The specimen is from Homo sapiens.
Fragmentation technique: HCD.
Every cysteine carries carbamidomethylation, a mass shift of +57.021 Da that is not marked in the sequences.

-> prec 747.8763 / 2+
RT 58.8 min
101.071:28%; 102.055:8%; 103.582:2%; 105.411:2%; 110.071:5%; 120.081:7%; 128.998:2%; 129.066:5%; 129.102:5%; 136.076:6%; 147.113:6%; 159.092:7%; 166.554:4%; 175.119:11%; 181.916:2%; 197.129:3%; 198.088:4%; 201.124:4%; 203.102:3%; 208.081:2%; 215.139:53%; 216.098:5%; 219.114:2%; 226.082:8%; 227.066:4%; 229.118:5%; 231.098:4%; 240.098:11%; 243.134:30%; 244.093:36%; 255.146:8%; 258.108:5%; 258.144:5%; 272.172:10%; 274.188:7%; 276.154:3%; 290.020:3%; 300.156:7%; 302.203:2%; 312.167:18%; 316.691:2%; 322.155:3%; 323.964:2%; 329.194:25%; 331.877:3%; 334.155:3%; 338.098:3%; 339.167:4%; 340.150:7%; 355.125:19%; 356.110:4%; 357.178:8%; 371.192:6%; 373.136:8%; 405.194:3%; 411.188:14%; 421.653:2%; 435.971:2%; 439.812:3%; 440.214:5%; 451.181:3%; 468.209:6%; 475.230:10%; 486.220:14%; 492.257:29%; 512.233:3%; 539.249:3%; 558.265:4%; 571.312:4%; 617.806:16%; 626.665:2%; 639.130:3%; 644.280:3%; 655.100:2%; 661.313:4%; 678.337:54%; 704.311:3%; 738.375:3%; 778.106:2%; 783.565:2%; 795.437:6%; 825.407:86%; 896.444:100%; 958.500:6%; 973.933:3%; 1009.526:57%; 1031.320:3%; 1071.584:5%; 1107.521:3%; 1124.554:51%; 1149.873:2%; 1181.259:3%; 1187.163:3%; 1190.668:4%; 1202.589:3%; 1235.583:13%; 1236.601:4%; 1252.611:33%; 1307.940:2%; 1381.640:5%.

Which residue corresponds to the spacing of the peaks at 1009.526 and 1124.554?
The spacing of 115.028 matches aspartate (D), whose residue mass is 115.027.

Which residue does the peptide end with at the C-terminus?
Arginine, written R.

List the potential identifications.
LEQDLAFWYGPR - 0.99

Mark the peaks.
896.444,y7
825.407,y6
1009.526,y8
678.337,y5
215.139,a2
1124.554,y9
244.093,int. QD
1252.611,y10
243.134,b2
492.257,y4
101.071,imm(Q)
329.194,y3
355.125,int. EQD-H2O
312.167,y3-NH3
617.806,y10-H2O++
486.220,b4
1235.583,y10-NH3
240.098,int. EQ-H2O
175.119,y1
475.230,y4-NH3
272.172,y2
357.178,int. QDL
102.055,imm(E)
373.136,int. EQD
255.146,y2-NH3
120.081,imm(F)
159.092,imm(W)
300.156,int. DLA
371.192,b3
468.209,b4-H2O
136.076,imm(Y)
229.118,int. DL
258.108,int. EQ
440.214,y7-NH3++
216.098,int. QD-CO
661.313,y5-NH3
201.124,int. DL-CO
334.155,int. FW
405.194,int. AFW
1107.521,y9-NH3
219.114,int. AF

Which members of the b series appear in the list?
b2, b3 and b4.

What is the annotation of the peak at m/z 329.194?
The peak at m/z 329.194 is the ion y3, which here means the last 3 residues (GPR), charge 1+.

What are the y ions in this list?
y1, y2, y3, y4, y5, y6, y7, y8, y9 and y10.

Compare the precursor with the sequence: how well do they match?
The m/z should be 747.8724 in theory, so the error is +5.2 ppm.